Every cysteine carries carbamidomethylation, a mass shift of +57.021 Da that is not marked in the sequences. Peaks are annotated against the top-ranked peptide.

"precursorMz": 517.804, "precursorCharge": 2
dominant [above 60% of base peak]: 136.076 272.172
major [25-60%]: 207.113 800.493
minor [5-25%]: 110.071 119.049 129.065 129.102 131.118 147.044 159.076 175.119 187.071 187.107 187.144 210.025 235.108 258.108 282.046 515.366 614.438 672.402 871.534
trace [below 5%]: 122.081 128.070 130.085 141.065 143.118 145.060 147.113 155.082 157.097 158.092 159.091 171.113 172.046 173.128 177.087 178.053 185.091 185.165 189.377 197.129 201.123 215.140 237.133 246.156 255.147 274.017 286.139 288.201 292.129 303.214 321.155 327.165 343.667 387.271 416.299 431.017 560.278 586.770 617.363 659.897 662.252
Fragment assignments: 147.11 -> y(1) +K; 303.21 -> y(2) +R; 416.30 -> y(3) +L; 515.37 -> y(4) +V; 614.44 -> y(5) +V; 800.49 -> y(7) +GE; 871.53 -> y(8) +A; 235.11 -> b(2) +YA; 292.13 -> b(3) +G; 129.10 -> y(1)-H2O; 130.09 -> y(1)-NH3; 207.11 -> a(2); 129.07 -> internal AG; 159.08 -> internal GE-CO; 187.07 -> internal GE; 258.11 -> internal AGE; 286.14 -> internal GEV; 136.08 -> imm. Y
Sequence: YAGEVVLRK
Match probability: 0.99
Modifications: none
Elemental formula: C47H79N13O13
Monoisotopic mass: 1033.5920 Da
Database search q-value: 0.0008
Precursor neutral mass: 1033.593 Da
Residues whose order the peaks leave open: none

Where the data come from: This sample is of Synechococcus elongatus PCC 7942 = FACHB-805 origin. The study looks for two-component signaling proteins in Synechococcus elongatus PCC 7942 that may sense sugar or energy status, using a strain engineered to export sucrose (CscB-SPS). Proximity labeling with APEX2 fused to RpaA, CikB, ManS or NblS mapped the protein interactors of each factor against the parent strain without the fusion. The runs here are combined search outputs for each bait-versus-control comparison. APEX2 proximity labeling with biotin phenol and H2O2, streptavidin enrichment, SDS-PAGE, in-gel trypsin digestion; nanoLC C18 with Easy-nLC 1000, Q Exactive, top-15 DDA with HCD. Experimental condition: strain: PCC 7942; material: cells; genotype: sucrose export strain (CscB-SPS); extract: streptavidin-enriched biotinylated proteins; comparison: ManS-APEX2 bait versus parent strain without fusion. Proteins were subjected to digestion with trypsin. Recorded on Q Exactive. Charge deconvolution was applied to those fragments whose charge was readable.